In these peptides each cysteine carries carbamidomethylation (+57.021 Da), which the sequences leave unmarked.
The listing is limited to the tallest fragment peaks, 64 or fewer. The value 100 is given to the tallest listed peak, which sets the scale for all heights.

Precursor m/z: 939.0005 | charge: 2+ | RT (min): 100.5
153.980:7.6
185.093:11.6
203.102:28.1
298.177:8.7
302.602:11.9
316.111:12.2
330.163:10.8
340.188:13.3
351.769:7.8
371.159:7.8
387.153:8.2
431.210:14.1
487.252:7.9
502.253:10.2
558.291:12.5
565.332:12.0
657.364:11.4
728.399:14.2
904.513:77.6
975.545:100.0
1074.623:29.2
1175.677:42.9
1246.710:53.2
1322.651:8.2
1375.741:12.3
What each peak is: 975.545 is y9, 904.513 is y8, 1246.710 is y12, 1175.677 is y11, 1074.623 is y10, 203.102 is b2, 431.210 is b4, 340.188 is PLE internal, 558.291 is PLEFA internal, 1375.741 is y13, 316.111 is DAE internal, 565.332 is y5, 185.093 is b2-H2O, 657.364 is PLEFAV internal, 330.163 is TID internal, 502.253 is b5, 298.177 is b3-H2O, 387.153 is DAEA internal, 487.252 is PLEF internal
Best match: TTIDAEATVAPLEFAVTK
Probability correct: 0.99
Modified residues: none | Elemental formula: C84H137N19O29 | Theoretical neutral mass: 1875.9830 Da | Mass error: +1.9 ppm | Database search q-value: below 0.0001 | Neutral mass: 1875.986 Da

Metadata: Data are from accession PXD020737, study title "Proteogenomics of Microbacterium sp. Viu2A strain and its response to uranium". The sample originates from Microbacterium sp. Recorded for this sample: strain: Viu2A. Protease used: trypsin. Instrument of acquisition: Q Exactive HF.